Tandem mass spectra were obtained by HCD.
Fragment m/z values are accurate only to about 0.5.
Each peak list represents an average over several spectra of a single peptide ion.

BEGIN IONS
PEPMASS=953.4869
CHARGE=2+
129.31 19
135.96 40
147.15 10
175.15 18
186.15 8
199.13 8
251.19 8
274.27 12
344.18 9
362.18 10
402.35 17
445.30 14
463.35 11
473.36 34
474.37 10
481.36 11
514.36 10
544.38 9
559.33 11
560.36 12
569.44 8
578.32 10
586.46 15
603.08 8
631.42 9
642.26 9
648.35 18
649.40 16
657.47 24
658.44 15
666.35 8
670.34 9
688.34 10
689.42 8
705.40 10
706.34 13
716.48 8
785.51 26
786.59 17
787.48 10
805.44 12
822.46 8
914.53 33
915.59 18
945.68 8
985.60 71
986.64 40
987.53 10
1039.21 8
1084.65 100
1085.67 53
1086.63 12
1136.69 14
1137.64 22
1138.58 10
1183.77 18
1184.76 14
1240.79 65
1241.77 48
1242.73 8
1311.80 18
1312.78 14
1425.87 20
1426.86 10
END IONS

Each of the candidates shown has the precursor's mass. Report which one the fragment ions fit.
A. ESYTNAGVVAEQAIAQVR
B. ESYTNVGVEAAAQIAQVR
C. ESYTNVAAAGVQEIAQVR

The peptide is ESYTNAGVVAEQAIAQVR (A). Matched fragment ions of the b and y series: 17 for A, 10 for B and 8 for C.

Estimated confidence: high
Peaks accounted for: 1084.65: y10, 985.60: y9, 1240.79: y12, 1085.67: y10 iso1, 1241.77: y12 iso1, 986.64: y9 iso1, 135.96: immonium Y, 473.36: y4, 914.53: y8, 785.51: y7, 657.47: y6, 1425.87: y14, 1311.80: y13, 175.15: y1, 915.59: y8 iso1, 648.35: b6-18, 1183.77: y11, 786.59: y7 iso1, 402.35: y3, 586.46: y5, 1312.78: y13 iso1, 1184.76: y11 iso1, 706.34: b7-17, 805.44: b8-17, 274.27: y2, 463.35: b4-18, 481.36: b4, 1426.86: y14 iso1, 474.37: y4 iso1, 578.32: b5-17, 362.18: b3-18, 705.40: b7-18, 569.44: y5-17, 199.13: b2-18, 822.46: b8, 666.35: b6